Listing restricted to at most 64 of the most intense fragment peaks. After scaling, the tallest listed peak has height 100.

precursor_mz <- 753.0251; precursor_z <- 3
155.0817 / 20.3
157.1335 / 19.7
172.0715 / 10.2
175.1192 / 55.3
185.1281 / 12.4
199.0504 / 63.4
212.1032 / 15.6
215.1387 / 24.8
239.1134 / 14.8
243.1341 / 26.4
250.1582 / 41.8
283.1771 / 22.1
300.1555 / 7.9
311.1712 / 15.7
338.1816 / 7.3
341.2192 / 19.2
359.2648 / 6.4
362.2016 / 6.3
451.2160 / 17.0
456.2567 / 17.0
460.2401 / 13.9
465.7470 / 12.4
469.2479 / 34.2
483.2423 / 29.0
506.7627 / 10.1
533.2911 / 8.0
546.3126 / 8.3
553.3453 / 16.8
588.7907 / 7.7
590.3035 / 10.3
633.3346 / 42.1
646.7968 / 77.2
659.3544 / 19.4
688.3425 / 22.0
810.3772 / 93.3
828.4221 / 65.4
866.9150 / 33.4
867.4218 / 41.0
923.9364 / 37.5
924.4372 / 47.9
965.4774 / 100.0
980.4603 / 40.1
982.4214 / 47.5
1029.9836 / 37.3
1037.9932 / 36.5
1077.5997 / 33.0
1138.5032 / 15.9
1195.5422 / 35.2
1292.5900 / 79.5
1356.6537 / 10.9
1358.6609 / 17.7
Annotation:
ion	m/z
b9+	965.4774
y11+	1292.5900
y11++	646.7968
b8+	828.4221
y1+	175.1192
y7+	982.4214
y10+	1195.5422
b9++	483.2423
internal ARVE	456.2567
y9+	1138.5032
internal PGGV	311.1712
internal PGG	212.1032
b12++	588.7907
Candidates, best first:
1. SARVETPSHPGGVSEEFWER [probable, 90%]
Modifications: none
Molecular formula: C98H145N29O33
Monoisotopic mass: 2256.0560 Da
Mass error: -1.1 ppm
Intensity explained: 37%

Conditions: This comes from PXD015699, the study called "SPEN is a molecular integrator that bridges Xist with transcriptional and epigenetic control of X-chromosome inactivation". organism=Mus musculus. Nuclear extracts from 50 million cells, sonication and Benzonase digestion, overnight GFP-trap magnetic agarose immunoprecipitation, five washes. Peptides were generated by digestion with trypsin. Mass spectrometer Q Exactive HF-X, fragmentation HCD.